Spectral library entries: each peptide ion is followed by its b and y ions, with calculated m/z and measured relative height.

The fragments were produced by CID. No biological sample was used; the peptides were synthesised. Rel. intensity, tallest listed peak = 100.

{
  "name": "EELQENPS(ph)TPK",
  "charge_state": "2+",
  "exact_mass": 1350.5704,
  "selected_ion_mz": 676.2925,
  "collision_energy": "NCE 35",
  "peaks": [[244.166, 14, "y_2"], [259.092, 6, "b_2"], [345.213, 7, "y_3"], [362.157, 1, "y_6++"], [372.177, 11, "b_3"], [490.708, 6, "y_8++"], [500.235, 7, "b_4"], [512.212, 22, "y_4"], [547.250, 20, "y_9++"], [609.264, 100, "y_5"], [611.771, 25, "y_10++"], [629.278, 12, "b_5"], [723.307, 29, "y_6"], [743.321, 31, "b_6"], [840.373, 2, "b_7"], [852.350, 16, "y_7"], [980.408, 4, "y_8"], [1007.372, 1, "b_8"], [1093.493, 6, "y_9"], [1108.419, 3, "b_9"], [1205.472, 2, "b_10"]]
}

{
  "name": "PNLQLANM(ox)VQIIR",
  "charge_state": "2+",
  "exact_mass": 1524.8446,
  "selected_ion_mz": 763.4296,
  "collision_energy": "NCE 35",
  "peaks": [[288.203, 15, "y_2"], [325.187, 15, "b_3"], [401.287, 24, "y_3"], [453.246, 24, "b_4"], [529.346, 37, "y_4"], [537.310, 1, "y_9++"], [566.330, 21, "b_5"], [601.340, 4, "y_10++"], [628.414, 25, "y_5"], [637.367, 21, "b_6"], [657.882, 11, "y_11++"], [714.903, 7, "y_12++"], [751.410, 19, "b_7"], [775.449, 17, "y_6"], [889.492, 62, "y_7"], [898.445, 8, "b_8"], [960.530, 100, "y_8"], [997.514, 14, "b_9"], [1073.614, 65, "y_9"], [1125.572, 18, "b_10"], [1201.672, 27, "y_10"], [1238.656, 14, "b_11"], [1314.756, 17, "y_11"], [1351.740, 24, "b_12"]]
}

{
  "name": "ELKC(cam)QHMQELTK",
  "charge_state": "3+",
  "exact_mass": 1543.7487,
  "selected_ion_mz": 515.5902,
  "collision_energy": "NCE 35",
  "peaks": [[147.113, 4, "y_1"], [243.134, 4, "b_2"], [248.160, 10, "y_2"], [361.245, 35, "y_3"], [398.692, 8, "b_6++"], [443.726, 27, "y_7++"], [464.212, 8, "b_7++"], [490.287, 14, "y_4"], [507.755, 14, "y_8++"], [528.242, 8, "b_8++"], [587.771, 100, "y_9++"], [592.763, 4, "b_9++"], [618.346, 55, "y_5"], [649.305, 8, "b_10++"], [651.818, 69, "y_10++"], [659.318, 4, "b_5"], [699.829, 61, "b_11++"], [708.360, 6, "y_11++"], [749.386, 69, "y_6"], [796.377, 33, "b_6"], [886.445, 6, "y_7"], [927.418, 4, "b_7"]]
}

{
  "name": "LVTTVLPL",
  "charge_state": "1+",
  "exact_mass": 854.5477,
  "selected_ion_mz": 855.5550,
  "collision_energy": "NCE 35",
  "peaks": [[314.207, 2, "b_3"], [342.239, 4, "y_3"], [415.255, 4, "b_4"], [514.324, 28, "b_5"], [542.355, 2, "y_5"], [627.408, 100, "b_6"], [643.403, 3, "y_6"], [724.460, 3, "b_7"]]
}

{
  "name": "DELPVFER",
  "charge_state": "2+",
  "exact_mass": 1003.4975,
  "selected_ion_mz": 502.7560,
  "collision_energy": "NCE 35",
  "peaks": [[245.077, 40, "b_2"], [304.162, 1, "y_2"], [324.179, 5, "y_5++"], [358.161, 39, "b_3"], [380.721, 12, "y_6++"], [451.230, 3, "y_3"], [550.298, 1, "y_4"], [554.282, 2, "b_5"], [647.351, 100, "y_5"], [701.350, 1, "b_6"], [760.435, 20, "y_6"]]
}

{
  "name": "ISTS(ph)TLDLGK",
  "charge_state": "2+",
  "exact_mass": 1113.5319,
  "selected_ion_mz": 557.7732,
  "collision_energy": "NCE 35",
  "peaks": [[201.123, 44, "b_2"], [204.134, 28, "y_2"], [273.168, 2, "y_5++"], [302.171, 6, "b_3"], [317.218, 73, "y_3"], [323.692, 8, "y_6++"], [407.191, 8, "y_7++"], [432.245, 53, "y_4"], [457.715, 100, "y_8++"], [469.169, 14, "b_4"], [501.231, 58, "y_9++"], [545.329, 48, "y_5"], [570.217, 6, "b_5"], [646.377, 39, "y_6"], [683.301, 20, "b_6"], [798.328, 58, "b_7"], [813.375, 39, "y_7"], [911.412, 12, "b_8"], [914.423, 78, "y_8"], [968.434, 25, "b_9"], [1001.455, 62, "y_9"]]
}